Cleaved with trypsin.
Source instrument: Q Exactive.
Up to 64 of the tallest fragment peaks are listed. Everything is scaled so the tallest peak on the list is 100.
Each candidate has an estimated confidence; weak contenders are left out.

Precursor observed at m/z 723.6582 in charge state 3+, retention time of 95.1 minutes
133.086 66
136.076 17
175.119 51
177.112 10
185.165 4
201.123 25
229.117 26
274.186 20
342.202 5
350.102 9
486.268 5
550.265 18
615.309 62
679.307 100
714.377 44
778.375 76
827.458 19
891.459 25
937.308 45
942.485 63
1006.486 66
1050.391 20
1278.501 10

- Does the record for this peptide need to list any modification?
  Yes, this peptide carries oxidation on M3 and oxidation on M15.

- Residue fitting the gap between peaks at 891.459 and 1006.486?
  The gap equals 115.027 and corresponds to aspartate (D), which has a residue mass of 115.027.

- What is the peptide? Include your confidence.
  SDM[Oxidation]VDDEELLDLVEM[Oxidation]EVR (99%)

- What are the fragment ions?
  175.119 y1+; 201.123 internal-LD-CO; 229.117 internal-LD; 274.186 y2+; 342.202 internal-LLD; 350.102 b3+; 486.268 y4-CH4SO+; 550.265 y4+; 615.309 y5-CH4SO+; 679.307 y5+; 714.377 y6-CH4SO+; 778.375 y6+; 827.458 y7-CH4SO+; 891.459 y7+; 937.308 b8+; 942.485 y8-CH4SO+; 1006.486 y8+; 1050.391 b9+; 1278.501 b11+

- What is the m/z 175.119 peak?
  m/z: 175.119 | Ion: y1+ | Description: the last residue (R), charge 1+

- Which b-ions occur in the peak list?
  b3, b8, b9 and b11.

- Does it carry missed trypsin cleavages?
  Missed sites: 0.